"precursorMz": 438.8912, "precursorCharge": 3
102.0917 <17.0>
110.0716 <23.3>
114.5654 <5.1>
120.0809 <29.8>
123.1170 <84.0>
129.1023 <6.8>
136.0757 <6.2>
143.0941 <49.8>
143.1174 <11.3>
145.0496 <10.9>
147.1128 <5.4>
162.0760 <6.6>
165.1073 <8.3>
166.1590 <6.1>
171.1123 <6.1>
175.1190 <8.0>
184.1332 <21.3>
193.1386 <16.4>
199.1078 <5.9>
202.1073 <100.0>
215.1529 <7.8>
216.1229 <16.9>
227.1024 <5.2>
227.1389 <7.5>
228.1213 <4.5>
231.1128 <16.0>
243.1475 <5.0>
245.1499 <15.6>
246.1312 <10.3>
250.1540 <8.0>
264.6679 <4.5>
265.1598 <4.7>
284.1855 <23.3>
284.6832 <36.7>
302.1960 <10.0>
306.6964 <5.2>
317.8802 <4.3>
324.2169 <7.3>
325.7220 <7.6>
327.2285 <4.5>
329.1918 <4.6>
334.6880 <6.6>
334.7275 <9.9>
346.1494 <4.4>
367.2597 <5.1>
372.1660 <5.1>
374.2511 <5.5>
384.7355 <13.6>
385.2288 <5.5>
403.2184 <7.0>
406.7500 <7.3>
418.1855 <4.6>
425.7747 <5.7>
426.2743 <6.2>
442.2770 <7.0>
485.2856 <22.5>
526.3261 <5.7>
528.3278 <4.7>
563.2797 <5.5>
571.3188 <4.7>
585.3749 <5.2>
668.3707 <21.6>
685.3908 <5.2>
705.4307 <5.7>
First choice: QFSFHPELGPR
Conf.: strong
Modifications: none
Chemical formula: C61H87N17O16
Matched intensity: 14%
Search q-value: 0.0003
Source protein: ubiquitinyl hydrolase 1 (Esi_0138_0059, D7FJX3)
Location: 666-676
Assigned peaks: [(120.08, "imm. F"), (110.07, "imm. H"), (668.37, "y6"), (175.12, "y1"), (403.22, "y7^2"), (442.28, "y4"), (334.69, "y6^2"), (571.32, "y5"), (329.19, "y3")]

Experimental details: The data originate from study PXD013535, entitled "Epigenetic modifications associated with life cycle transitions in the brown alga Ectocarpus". The sample was sourced from Ectocarpus siliculosus. Cleaved with trypsin. These are HCD spectra acquired on Q Exactive HF-X.